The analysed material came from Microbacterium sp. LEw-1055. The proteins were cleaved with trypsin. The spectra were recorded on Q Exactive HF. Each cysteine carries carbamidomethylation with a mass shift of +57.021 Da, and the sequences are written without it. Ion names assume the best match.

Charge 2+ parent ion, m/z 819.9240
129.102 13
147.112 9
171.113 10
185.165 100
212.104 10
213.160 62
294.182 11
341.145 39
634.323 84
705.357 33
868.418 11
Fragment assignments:
y1	147.112
y2	294.182
y5	634.323
y6	705.357
y7	868.418
b2	213.160
y1-18	129.102
a2	185.165
IG internal	171.113
PN internal	212.104
PNE internal	341.145
Ranked matches:
  LVIGTDATYAPNEFK	probable, 90%
PTMs: none
Observed mass: 1637.833 Da